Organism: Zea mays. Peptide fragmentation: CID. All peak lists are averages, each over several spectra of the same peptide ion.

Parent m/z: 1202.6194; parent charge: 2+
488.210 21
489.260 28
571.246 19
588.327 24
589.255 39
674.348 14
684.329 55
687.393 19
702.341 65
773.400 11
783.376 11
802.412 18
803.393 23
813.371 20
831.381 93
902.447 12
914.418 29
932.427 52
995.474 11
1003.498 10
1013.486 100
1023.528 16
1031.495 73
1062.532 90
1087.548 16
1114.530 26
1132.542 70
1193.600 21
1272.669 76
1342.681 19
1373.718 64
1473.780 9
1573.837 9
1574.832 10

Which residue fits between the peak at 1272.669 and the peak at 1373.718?
gap=101.049; residue=threonine (T); residue mass=101.048

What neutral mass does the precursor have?
2403.224 Da, i.e. (m/z − 1.00728) × 2.

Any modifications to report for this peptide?
No, none.

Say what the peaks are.
y4+ at 489.260 | y5+ +V at 588.327 | y6+ +V at 687.393 | y7+ +D at 802.412 | y9+ +PY at 1062.532 | y11+ +PI at 1272.669 | y12+ +T at 1373.718 | y14+ +TV at 1573.837 | y20++ at 1087.548 | b5+ at 488.210 | b6+ +T at 589.255 | b7+ +L at 702.341 | b8+ +E at 831.381 | b9+ +T at 932.427 | b10+ +V at 1031.495 | b11+ +T at 1132.542 | b13+ +PI at 1342.681 | b6-H2O+ at 571.246 | b7-H2O+ at 684.329 | b8-H2O+ at 813.371 | b9-H2O+ at 914.418 | b10-H2O+ at 1013.486 | b11-H2O+ at 1114.530 | a7+ at 674.348 | a8+ at 803.393 | a10+ at 1003.498 | prec-H2O++ at 1193.600 | y14+ isotope at 1574.832

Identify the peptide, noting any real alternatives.
MVEGATLETVTPIPYDVVNDLK (99%)

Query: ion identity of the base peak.
The peak at m/z 1013.486 is the ion b10-H2O+, which here means the first 10 residues (MVEGATLETV), charge 1+ after loss of water.